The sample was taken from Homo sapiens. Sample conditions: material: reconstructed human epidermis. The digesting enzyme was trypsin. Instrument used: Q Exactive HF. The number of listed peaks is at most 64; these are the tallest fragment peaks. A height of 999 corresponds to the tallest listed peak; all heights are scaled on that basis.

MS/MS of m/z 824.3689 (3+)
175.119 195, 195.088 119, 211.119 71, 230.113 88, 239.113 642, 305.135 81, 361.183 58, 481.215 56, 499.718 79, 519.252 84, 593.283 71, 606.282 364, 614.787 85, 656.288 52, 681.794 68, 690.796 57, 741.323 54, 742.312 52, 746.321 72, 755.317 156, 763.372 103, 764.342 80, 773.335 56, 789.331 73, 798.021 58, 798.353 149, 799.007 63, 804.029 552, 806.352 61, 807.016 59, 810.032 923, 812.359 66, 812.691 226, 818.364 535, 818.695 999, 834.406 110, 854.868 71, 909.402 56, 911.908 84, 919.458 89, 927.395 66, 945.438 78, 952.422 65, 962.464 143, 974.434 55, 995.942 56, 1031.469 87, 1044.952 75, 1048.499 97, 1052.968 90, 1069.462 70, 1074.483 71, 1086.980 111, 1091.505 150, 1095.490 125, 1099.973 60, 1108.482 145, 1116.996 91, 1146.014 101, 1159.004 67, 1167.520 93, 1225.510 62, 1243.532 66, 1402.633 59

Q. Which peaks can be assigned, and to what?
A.
* 175.12 = y1
* 211.12 = a2
* 230.11 = int TQ
* 239.11 = b2
* 361.18 = y3
* 481.22 = b4
* 499.72 = b10++
* 519.25 = y5
* 606.28 = y6
* 614.79 = y11++
* 681.79 = b14-H2O++
* 690.80 = b14++
* 742.31 = b7
* 746.32 = b15-H2O++
* 755.32 = b15++
* 763.37 = y7
* 764.34 = y15-NH3++
* 818.36 = precursor-H2O+++
* 818.70 = precursor-NH3+++
* 834.41 = y8
* 854.87 = b17++
* 927.40 = b9
* 945.44 = y9-NH3
* 952.42 = y19++
* 962.46 = y9
* 995.94 = y20++
* 1052.97 = y21++
* 1069.46 = b11
* 1074.48 = y10-NH3
* 1091.51 = y10
* 1108.48 = y22-NH3++
* 1117.00 = y22++
* 1159.00 = y23-NH3++
* 1167.52 = y23++
* 1225.51 = b13-H2O
* 1243.53 = b13
* 1402.63 = y13

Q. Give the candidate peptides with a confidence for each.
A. HTQNSSSGQAASSHEQAR[Deamidated]SSAGER
Conf.: 0.90